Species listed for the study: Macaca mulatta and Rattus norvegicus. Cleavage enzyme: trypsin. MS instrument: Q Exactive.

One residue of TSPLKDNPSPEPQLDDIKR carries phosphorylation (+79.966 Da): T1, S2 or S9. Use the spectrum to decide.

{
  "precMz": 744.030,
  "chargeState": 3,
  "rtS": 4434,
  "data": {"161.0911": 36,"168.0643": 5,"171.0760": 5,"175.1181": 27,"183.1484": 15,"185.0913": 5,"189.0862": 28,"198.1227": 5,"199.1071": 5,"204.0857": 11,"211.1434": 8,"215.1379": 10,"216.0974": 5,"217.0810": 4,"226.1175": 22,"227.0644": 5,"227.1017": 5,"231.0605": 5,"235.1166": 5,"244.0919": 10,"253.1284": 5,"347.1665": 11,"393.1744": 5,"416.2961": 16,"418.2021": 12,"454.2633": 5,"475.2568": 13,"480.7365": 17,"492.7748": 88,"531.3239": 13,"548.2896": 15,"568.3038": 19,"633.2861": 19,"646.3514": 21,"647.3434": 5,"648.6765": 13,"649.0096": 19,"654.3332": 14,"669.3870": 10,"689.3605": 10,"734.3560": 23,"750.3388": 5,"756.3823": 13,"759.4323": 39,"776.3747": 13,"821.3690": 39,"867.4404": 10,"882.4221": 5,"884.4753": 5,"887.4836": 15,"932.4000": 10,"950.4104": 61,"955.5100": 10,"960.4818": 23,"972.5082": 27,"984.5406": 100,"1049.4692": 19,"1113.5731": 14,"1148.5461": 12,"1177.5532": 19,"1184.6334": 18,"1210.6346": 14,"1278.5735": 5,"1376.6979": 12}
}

Agreement with b2 at 189.0862 and b7 at 756.3823 is found for S9 but not for S2. ion(s): b2 at 189.0862 and b7 at 756.3823 | fits: S9 | does not fit: T1. The peptide is TSPLKDNPS[+79.9663]PEPQLDDIKR, with the modification on S9.

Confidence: 0.99
Explained peaks:
mz,ion
161.0911,a2
171.0760,b2-H2O
175.1181,y1
183.1484,internal-PL-CO
185.0913,internal-SP
189.0862,b2
198.1227,internal-PQ-CO
199.1071,internal-PE-CO
211.1434,internal-PL
226.1175,internal-PQ
227.1017,internal-PE
231.0605,internal-DD
416.2961,y3
454.2633,internal-PLKD
492.7748,y8^2
531.3239,y4
548.2896,y9-H2O^2
568.3038,internal-PLKDN
646.3514,y5
756.3823,b7
759.4323,y6
867.4404,y15-H3PO4^2
887.4836,y7
972.5082,y17-H3PO4^2
984.5406,y8
1113.5731,y9
1148.5461,b11-H3PO4
1210.6346,y10
1376.6979,y12-H3PO4